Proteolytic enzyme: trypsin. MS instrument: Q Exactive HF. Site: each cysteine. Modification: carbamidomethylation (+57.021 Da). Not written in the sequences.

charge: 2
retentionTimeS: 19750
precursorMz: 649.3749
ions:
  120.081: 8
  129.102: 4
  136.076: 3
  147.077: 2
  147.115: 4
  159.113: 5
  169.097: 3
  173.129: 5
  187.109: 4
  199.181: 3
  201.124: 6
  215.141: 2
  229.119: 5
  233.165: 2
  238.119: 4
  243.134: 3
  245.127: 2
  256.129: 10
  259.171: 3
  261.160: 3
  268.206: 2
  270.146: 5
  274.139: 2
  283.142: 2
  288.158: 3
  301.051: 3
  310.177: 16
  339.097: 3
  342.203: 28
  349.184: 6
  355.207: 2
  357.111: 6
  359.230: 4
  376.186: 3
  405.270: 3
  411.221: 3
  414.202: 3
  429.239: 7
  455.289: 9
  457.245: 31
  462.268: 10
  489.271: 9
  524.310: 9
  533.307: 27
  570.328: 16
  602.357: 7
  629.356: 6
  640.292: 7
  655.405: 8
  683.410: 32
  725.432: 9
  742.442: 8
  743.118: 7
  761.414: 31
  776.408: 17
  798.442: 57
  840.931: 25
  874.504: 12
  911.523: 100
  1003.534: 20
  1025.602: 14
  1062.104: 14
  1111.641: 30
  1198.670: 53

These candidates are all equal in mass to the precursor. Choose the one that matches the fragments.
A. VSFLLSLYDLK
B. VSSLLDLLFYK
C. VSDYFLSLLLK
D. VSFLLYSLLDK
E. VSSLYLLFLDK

Answer: B
b and y ions matched to peaks: 4 for A, 11 for B, 4 for C, 4 for D and 6 for E.

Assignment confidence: 99%
Fragment matches: 120.081: F immonium, 129.102: y(1)-H2O, 136.076: Y immonium, 147.115: y(1), 159.113: a(2), 169.097: b(2)-H2O, 173.129: internal-SL-CO, 187.109: b(2), 201.124: internal-SL, 229.119: internal-LD, 233.165: internal-LF-CO, 256.129: b(3)-H2O, 261.160: internal-LF, 270.146: internal-SSL-H2O, 274.139: b(3), 288.158: internal-SSL, 310.177: y(2), 342.203: internal-LLD, 455.289: internal-LLDL, 457.245: y(3), 489.271: internal-DLLF, 570.328: y(4), 683.410: y(5), 798.442: y(6), 911.523: y(7), 1111.641: y(9), 1198.670: y(10)